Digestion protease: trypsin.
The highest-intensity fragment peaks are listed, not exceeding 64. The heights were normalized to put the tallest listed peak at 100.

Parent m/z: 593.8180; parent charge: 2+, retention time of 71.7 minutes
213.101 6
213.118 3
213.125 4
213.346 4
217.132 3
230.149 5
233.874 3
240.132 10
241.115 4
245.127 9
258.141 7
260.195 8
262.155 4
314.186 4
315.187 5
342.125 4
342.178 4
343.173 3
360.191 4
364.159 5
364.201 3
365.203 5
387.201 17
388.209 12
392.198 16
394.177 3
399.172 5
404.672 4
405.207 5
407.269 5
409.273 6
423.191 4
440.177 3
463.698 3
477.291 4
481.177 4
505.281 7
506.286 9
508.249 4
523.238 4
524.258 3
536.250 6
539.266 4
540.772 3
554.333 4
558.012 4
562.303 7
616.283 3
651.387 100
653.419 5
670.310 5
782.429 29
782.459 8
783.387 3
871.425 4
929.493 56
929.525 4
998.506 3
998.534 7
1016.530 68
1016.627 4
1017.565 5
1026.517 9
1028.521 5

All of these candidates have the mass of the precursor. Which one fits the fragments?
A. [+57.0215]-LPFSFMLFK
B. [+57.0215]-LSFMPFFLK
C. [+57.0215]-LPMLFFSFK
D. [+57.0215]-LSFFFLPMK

Result: B, [+57.0215]-LSFMPFFLK. Totals of matched b and y ions: 2 for A, 10 for B, 1 for C and 5 for D.

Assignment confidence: strong
Ions assigned: 217.132 (internal PF-28) | 230.149 (a2) | 240.132 (b2-18) | 245.127 (internal PF) | 258.141 (b2) | 260.195 (y2) | 387.201 (b3-18) | 392.198 (internal PFF) | 405.207 (b3) | 407.269 (y3) | 505.281 (internal PFFL) | 523.238 (internal FMPF) | 536.250 (b4) | 554.333 (y4) | 651.387 (y5) | 782.429 (y6) | 929.493 (y7) | 998.506 (y8-18) | 1016.530 (y8)